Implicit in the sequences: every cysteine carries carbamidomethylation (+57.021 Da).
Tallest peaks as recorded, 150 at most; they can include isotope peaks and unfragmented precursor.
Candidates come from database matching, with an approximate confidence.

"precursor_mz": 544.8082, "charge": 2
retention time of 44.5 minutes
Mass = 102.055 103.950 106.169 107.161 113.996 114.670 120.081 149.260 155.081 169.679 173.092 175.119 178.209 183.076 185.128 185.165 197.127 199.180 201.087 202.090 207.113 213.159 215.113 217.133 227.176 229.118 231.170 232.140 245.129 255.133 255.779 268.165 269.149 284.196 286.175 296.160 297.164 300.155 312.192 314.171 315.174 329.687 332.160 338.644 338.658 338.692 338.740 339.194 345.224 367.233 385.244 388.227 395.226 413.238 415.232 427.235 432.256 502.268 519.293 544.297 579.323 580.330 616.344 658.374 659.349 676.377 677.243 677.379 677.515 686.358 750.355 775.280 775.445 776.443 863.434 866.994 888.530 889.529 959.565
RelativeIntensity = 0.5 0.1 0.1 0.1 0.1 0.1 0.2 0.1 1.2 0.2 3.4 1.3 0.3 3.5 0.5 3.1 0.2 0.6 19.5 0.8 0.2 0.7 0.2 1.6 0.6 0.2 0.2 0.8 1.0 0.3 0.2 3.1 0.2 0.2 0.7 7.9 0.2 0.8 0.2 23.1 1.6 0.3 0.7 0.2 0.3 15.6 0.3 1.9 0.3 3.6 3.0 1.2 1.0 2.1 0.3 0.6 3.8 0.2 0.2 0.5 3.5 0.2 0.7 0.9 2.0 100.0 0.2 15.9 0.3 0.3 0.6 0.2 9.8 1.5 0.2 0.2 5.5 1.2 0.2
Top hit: EALVPFSLGR
Est. probability: 99%
Modified residues: none
Molecular formula: C50H81N13O14
Theoretical neutral mass: 1087.6026 Da
Share of listed intensity explained: 93%
Cleavages seen: 9 of 9
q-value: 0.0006
Stretches of unproven order: none
Peak annotations: a1 at 102.055; imm F at 120.081; a2 at 173.092; y1 at 175.119; b2-H2O at 183.076; AL internal at 185.128; LV-CO internal at 185.165; VP internal at 197.127; b2 at 201.087; b2 13C at 202.090; LV internal at 213.159; y2-NH3 at 215.113; PF-CO internal at 217.133; y2 at 232.140; PF internal at 245.129; ALV internal at 284.196; a3 at 286.175; b3-H2O at 296.160; b3-H2O 13C at 297.164; b3 at 314.171; b3 13C at 315.174; y6-H2O^2 at 329.687; PFS internal at 332.160; y6^2 at 338.692; y6^2 13C at 339.194; y3 at 345.224; a4 at 385.244; y7^2 at 388.227; b4-H2O at 395.226; b4 at 413.238; y4-NH3 at 415.232; y4 at 432.256; PFSLG internal at 502.268; y5 at 579.323; y5 13C at 580.330; y6-NH3 at 659.349; y6 at 676.377; y6 13C at 677.379; y7 at 775.445; y7 13C at 776.443; y8 at 888.530; y8 13C at 889.529; y9 at 959.565

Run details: Acquired on Orbitrap Fusion ETD with HCD. Material: synthetic peptides.